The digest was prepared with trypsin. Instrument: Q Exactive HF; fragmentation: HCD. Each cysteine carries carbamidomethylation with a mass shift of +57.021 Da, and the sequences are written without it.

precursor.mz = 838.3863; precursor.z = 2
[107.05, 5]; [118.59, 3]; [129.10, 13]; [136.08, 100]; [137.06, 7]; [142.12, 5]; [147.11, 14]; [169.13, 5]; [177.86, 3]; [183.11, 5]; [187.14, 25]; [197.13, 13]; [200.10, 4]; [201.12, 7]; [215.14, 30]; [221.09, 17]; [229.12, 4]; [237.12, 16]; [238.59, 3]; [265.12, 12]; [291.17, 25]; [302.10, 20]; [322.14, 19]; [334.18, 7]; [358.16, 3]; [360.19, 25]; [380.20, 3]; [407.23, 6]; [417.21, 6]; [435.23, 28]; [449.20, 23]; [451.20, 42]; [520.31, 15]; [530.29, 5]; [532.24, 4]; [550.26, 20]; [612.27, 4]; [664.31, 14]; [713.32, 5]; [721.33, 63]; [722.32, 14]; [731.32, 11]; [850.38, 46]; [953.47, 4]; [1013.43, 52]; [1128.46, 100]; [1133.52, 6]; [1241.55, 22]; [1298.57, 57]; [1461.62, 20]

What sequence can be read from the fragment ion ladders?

The neutral mass calculated from the precursor m/z 838.3863 and charge 2+ is 1674.758 Da.

Series: y; read from: C-terminus; start: water plus a proton (19.018):
y1 147.11: +128.09 = K
y3 291.17: +144.06 = tentatively G + S, order unknown
y4 451.20: +160.03 = C(+57.02)
y5 550.26: +99.06 = V
y6 664.31: +114.05 = N
y7 721.33: +57.02 = G
y8 850.38: +129.05 = E
y9 1013.43: +163.05 = Y
y10 1128.46: +115.03 = D
y11 1241.55: +113.09 = L/I
y12 1298.57: +57.02 = G
y13 1461.62: +163.05 = Y
From: last y ion; to: whole peptide (MH+); difference: 214.15 = tentatively L/I + T, order unknown

Starting from a proton (1.007), the b series reads from the N-terminus:
b2 215.14: +214.13 = tentatively L/I + T, order unknown
b4 435.23: +220.09 = tentatively G + Y, order unknown

So far the sequence reads <214.13>YGLDYEGNVC<144.06>K, with masses in place of the unread parts. Read L as L or I.

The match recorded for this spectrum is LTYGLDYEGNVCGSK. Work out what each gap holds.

214.13: LT, 214.132 by calculation
144.06: GS, 144.053 by calculation
Peptide mass: 1674.756 Da (calculated).

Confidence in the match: 99%
Peak identities: 129.10 y1-H2O; 136.08 immonium Y; 147.11 y1; 187.14 a2; 197.13 b2-H2O; 201.12 LD-CO internal; 215.14 b2; 221.09 YG internal; 229.12 LD internal; 237.12 TY-CO internal; 265.12 TY internal; 291.17 y3; 322.14 TYG internal; 334.18 YGL internal; 360.19 b3-H2O; 407.23 a4; 417.21 b4-H2O; 435.23 b4; 449.20 YGLD internal; 451.20 y4; 530.29 b5-H2O; 550.26 y5; 612.27 y11-H2O++; 664.31 y6; 721.33 y7; 722.32 y13-H2O++; 731.32 y13++; 850.38 y8; 1013.43 y9; 1128.46 y10; 1241.55 y11; 1298.57 y12; 1461.62 y13